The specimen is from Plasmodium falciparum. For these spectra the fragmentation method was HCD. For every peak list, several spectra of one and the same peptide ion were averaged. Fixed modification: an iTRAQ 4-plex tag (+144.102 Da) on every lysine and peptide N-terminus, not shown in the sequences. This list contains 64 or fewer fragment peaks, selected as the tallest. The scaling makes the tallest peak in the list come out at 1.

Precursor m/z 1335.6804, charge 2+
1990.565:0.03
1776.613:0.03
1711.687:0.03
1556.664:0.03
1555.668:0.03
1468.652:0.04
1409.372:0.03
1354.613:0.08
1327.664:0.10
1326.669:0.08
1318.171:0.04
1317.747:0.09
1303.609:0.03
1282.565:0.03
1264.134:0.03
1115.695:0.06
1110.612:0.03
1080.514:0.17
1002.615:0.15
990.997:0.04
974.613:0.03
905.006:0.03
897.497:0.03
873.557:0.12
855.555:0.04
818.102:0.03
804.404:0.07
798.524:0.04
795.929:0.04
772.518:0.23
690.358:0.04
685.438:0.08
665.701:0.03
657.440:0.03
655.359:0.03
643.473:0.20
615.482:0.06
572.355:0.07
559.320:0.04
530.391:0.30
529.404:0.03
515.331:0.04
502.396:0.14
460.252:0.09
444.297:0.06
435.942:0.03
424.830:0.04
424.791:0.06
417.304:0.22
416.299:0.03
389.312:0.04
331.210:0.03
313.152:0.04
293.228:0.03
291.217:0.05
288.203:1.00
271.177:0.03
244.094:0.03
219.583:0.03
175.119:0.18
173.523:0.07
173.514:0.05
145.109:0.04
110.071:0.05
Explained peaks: y1 +R (175.119); y2 +L (288.203); y4 +GD (460.252); y5 +V (559.320); y6 +M (690.358); y7 +N (804.404); y9 +FE (1080.514); y11 +SD (1282.565); y13 +DA (1468.652); y14 +S (1555.668); b1 +K (417.304); b2 +I (530.391); b3 +I (643.473); b4 +E (772.518); b5 +T (873.557); b6 +E (1002.615); b7 +L (1115.695); b9 +SD (1317.747); b12(2+) +ASD (795.929); b15(2+) +FEN (990.997); y2-17 (271.177); b5-18 (855.555); a1 (389.312); a2 (502.396); a3 (615.482); a6 (974.613); parent-18(2+) (1326.669); int. EN (244.094); intact tag (145.109); y14+i (1556.664)
Assignment: KIIETELSDASDFENMVGDLR (very high, 99%)
PTMs: only the fixed ones
Calculated mass: 2669.3462 Da
Matched intensity: 72%
Bonds covered: 17 of 20